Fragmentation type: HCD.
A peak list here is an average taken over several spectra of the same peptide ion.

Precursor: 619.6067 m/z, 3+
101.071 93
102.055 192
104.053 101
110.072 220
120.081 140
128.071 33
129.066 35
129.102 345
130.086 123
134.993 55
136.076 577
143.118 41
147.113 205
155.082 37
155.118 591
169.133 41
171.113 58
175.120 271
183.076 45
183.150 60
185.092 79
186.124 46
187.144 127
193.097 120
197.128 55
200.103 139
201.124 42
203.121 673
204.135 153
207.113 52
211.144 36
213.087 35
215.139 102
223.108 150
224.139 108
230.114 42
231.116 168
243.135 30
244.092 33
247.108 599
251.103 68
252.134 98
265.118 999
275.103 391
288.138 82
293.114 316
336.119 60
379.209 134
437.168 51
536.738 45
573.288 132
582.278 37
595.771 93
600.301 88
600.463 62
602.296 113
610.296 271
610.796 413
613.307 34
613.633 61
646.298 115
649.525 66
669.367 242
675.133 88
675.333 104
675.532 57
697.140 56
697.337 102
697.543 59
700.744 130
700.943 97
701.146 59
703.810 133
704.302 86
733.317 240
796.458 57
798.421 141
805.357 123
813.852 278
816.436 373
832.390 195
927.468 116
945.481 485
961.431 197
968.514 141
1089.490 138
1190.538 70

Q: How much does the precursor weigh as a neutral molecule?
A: 1855.798 Da, obtained as 3 × (m/z − 1.00728).

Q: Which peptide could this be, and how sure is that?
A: VMGYDTTQEVC[Carbamidomethyl]GHGFR, 99%

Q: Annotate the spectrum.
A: 175.12 (y1 +R); 379.21 (y3 +GF); 573.29 (y5 +GH); 733.32 (y6 +C[Carbamidomethyl]); 832.39 (y7 +V); 961.43 (y8 +E); 1089.49 (y9 +Q); 1190.54 (y10 +T); 595.77 (y10++); 646.30 (y11++ +T); 703.81 (y12++ +D); 813.85 (y14++ +GY); 231.12 (b2 +VM); 288.14 (b3 +G); 536.74 (y9-NH3++); 203.12 (a2); 336.12 (internal GYD); 437.17 (internal GYDT); 101.07 (Imm-Q); 102.06 (Imm-E); 104.05 (Imm-M); 110.07 (Imm-H); 120.08 (Imm-F); 136.08 (Imm-Y); 704.30 (y12++ iso1)

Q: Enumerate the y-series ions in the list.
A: y1, y3, y5, y6, y7, y8, y9, y10, y11, y12 and y14.

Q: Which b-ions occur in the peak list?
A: b2 and b3.